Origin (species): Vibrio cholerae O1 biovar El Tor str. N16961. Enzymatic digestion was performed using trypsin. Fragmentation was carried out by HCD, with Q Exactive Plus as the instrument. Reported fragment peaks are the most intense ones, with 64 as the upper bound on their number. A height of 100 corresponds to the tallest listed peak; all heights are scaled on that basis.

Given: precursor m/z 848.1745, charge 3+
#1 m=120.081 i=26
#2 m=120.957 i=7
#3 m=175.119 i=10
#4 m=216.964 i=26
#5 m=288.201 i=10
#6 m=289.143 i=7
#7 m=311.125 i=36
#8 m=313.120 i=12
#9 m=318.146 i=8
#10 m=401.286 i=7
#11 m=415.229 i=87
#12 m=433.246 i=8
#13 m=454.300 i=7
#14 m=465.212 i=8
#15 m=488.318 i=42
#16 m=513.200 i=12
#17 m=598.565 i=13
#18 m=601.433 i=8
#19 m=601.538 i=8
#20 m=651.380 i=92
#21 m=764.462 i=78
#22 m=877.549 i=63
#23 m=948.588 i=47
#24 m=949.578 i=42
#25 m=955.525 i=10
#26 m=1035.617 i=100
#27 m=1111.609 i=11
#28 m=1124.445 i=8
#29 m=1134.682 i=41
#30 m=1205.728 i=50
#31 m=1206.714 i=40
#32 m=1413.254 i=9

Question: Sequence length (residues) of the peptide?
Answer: It has 23 residues.

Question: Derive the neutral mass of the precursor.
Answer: Multiplying (m/z − 1.00728) by 3 gives a neutral mass of 2541.502 Da.

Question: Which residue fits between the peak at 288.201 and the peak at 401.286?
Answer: The spacing comes out at 113.085. That corresponds to leucine or isoleucine (L/I), residue mass 113.084.

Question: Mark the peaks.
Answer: 175.12 y1; 288.20 y2; 401.29 y3; 488.32 y4; 651.38 y5; 764.46 y6; 877.55 y7; 948.59 y8; 1035.62 y9; 1134.68 y10; 1205.73 y11; 955.53 b8; 1111.61 b10; 318.15 b3-H2O; 465.21 b4-H2O; 120.08 immonium F

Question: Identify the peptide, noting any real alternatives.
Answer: FSTFFVLLVGLLAVSALLYSLLR
Assignment confidence: 0.99

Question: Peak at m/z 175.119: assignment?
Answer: At m/z 175.119: y1, corresponding to the last residue (R), charge 1+.

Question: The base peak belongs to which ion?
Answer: m/z 1035.617: y9, the last 9 residues (SALLYSLLR), charge 1+.

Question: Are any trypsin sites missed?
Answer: No missed sites.